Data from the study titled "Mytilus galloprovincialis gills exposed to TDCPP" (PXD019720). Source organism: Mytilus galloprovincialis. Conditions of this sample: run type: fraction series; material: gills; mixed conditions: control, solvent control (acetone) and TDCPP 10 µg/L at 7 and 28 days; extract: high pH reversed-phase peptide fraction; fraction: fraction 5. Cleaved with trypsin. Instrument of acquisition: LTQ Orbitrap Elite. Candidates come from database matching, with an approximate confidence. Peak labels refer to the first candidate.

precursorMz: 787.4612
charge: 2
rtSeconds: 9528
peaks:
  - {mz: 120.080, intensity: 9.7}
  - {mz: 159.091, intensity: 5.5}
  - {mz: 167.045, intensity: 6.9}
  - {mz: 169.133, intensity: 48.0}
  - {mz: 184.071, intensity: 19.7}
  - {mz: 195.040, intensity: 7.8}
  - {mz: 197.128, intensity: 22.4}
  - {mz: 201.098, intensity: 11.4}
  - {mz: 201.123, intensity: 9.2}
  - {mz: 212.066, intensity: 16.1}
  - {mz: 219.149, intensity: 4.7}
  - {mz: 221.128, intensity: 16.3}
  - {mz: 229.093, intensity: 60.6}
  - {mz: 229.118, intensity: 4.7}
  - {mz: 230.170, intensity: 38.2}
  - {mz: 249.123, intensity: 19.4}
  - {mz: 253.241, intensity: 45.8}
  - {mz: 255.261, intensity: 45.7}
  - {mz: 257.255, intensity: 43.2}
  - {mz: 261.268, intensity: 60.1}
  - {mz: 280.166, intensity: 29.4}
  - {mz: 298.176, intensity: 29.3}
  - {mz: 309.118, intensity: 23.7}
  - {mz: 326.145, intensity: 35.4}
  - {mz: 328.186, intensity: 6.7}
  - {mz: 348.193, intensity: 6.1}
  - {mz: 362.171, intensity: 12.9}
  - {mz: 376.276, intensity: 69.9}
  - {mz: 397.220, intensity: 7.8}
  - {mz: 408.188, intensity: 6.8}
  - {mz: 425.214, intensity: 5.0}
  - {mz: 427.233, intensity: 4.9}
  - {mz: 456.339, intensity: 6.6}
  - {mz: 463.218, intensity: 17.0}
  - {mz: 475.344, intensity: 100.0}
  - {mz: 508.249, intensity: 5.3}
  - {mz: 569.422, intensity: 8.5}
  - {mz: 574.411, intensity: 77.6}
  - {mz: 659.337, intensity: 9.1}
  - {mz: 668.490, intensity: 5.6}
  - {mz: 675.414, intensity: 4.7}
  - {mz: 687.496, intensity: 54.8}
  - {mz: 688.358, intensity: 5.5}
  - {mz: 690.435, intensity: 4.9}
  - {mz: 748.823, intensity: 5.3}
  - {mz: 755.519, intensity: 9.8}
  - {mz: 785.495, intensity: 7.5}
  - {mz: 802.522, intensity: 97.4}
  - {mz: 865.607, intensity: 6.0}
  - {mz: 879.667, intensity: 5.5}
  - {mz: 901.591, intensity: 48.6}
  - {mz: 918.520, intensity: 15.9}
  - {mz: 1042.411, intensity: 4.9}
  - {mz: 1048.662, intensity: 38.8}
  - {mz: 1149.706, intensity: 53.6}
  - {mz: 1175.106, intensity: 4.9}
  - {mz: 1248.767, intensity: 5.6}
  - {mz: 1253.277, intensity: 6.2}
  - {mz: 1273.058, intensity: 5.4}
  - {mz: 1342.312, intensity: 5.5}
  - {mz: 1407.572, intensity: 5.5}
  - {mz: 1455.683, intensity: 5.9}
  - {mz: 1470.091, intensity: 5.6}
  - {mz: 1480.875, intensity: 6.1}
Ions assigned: 120.080 immonium F | 169.133 PV-CO internal | 197.128 PV internal | 201.098 a2 | 201.123 VT internal | 212.066 b2-NH3 | 221.128 TF-CO internal | 229.093 b2 | 229.118 DI internal | 230.170 whole tag | 249.123 TF internal | 280.166 PVT-H2O internal | 298.176 PVT internal | 309.118 b3-NH3 | 326.145 b3 | 328.186 VDI internal | 348.193 VTF internal | 362.171 FVD internal | 376.276 y1 | 397.220 a4 | 408.188 b4-NH3 | 425.214 b4 | 463.218 TFVD internal | 475.344 y2 | 508.249 b5-H2O | 574.411 y3 | 659.337 PVTFVD internal | 687.496 y4 | 785.495 y5-NH3 | 802.522 y5 | 901.591 y6 | 1048.662 y7 | 1149.706 y8 | 1248.767 y9
Proposed peptides:
  NNPVTFVDIVVK[TMT6plex]	confident, 99%
Modified residues: a TMT 6/10/11-plex tag on K12
Molecular formula: C70[13C]4H121N16[15N]O20
Monoisotopic mass: 1572.9078 Da
Bond coverage: 10 of 11
Neutral mass: 1572.908 Da